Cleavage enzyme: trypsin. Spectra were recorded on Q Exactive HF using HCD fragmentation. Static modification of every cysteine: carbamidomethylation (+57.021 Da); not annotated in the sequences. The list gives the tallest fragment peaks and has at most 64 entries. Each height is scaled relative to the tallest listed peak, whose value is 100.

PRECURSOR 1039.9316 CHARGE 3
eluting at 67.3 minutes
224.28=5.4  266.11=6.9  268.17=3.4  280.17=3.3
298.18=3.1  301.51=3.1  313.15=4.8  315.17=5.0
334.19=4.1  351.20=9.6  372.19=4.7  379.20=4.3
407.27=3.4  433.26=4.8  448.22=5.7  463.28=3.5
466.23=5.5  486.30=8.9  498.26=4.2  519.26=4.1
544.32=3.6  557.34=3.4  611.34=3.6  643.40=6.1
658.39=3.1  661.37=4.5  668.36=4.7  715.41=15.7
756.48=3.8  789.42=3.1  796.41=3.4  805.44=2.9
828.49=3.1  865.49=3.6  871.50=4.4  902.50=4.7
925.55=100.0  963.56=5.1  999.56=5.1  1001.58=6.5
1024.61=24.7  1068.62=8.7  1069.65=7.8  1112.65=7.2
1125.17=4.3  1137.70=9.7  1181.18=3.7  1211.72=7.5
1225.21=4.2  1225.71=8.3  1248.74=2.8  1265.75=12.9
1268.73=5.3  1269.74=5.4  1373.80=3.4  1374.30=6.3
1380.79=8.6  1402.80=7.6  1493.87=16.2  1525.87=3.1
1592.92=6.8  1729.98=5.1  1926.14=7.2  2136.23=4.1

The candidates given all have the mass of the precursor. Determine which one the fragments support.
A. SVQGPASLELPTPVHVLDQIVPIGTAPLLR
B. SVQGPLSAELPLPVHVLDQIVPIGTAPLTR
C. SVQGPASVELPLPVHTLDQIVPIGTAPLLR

B
Count the b and y ions that match: 6 for A, 24 for B and 3 for C.

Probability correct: 0.99
Matched peaks: GPL internal = 268.17 | PLS-H2O internal = 280.17 | PLS internal = 298.18 | b3 = 315.17 | PVH internal = 334.19 | b4 = 372.19 | PLPV internal = 407.27 | PVHV internal = 433.26 | y9^2+ = 463.28 | y4 = 486.30 | PLSAE internal = 498.26 | PLPVH internal = 544.32 | y5 = 557.34 | PLSAEL internal = 611.34 | y6 = 658.39 | PVHVLD internal = 661.37 | y7 = 715.41 | y8 = 828.49 | y9 = 925.55 | y18^2+ = 963.56 | y10 = 1024.61 | y20^2+ = 1068.62 | y21^2+ = 1125.17 | y11 = 1137.70 | y22-NH3^2+ = 1181.18 | y23^2+ = 1225.21 | y23^2+ iso1 = 1225.71 | y12-NH3 = 1248.74 | y12 = 1265.75 | y24^2+ = 1268.73 | y26^2+ = 1373.80 | y26^2+ iso1 = 1374.30 | y13 = 1380.79 | y14 = 1493.87 | y15 = 1592.92 | y16 = 1729.98 | y18 = 1926.14 | y20 = 2136.23